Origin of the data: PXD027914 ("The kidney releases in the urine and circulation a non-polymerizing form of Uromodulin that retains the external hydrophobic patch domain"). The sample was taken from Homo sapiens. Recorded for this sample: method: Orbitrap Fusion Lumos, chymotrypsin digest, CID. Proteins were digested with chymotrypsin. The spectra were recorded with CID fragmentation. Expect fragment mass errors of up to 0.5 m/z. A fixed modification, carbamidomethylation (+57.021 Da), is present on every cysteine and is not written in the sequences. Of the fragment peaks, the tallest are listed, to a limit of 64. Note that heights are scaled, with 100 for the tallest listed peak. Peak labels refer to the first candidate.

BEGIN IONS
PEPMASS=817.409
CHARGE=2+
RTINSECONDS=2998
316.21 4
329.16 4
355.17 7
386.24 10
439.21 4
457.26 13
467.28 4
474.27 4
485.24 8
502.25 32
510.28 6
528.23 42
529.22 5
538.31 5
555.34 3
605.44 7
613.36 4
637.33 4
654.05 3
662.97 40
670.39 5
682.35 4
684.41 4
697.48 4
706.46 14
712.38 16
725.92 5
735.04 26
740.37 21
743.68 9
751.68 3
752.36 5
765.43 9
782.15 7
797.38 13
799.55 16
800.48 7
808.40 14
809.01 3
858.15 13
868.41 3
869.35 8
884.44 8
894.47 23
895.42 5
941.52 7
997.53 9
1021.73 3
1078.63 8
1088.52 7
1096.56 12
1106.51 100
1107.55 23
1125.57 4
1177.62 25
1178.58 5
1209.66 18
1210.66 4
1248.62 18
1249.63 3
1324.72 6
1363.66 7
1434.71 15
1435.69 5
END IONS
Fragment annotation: 1106.51 [y10], 528.23 [b6], 662.97 [b13²⁺], 735.04 [b15²⁺], 1177.62 [y11], 1107.55 [y10 13C], 894.47 [y8], 740.37 [b8], 1248.62 [y12], 1209.66 [b12], 712.38 [a8], 1434.71 [y14], 706.46 [b14²⁺], 808.40 [parent-H2O²⁺], 457.26 [b5], 1096.56 [b11], 386.24 [b4], 997.53 [b10], 765.43 [y7], 1078.63 [b11-H2O], 869.35 [b9], 1363.66 [y13], 1088.52 [y10-H2O], 782.15 [y15²⁺], 1324.72 [b13], 510.28 [b6-H2O], 1178.58 [y11 13C], 529.22 [b6 13C], 895.42 [y8 13C], 538.31 [y5], 1435.69 [y14 13C], 682.35 [y13²⁺], 637.33 [y6], 1210.66 [b12 13C], 439.21 [b5-H2O], 1249.63 [y12 13C]
First choice: AKADAAPDEKVLDSGF
Chance of being right: 0.99
Close rivals: none
PTMs: none
Monoisotopic mass: 1632.7995 Da
Share of listed intensity explained: 74%
Backbone bonds with an ion: 14 of 15
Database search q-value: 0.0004
From protein: Polymeric immunoglobulin receptor (PIGR, P01833)
Residues: 576-591
Precursor neutral mass: 1632.803 Da
Order not fixed by the main ion series: P7-D8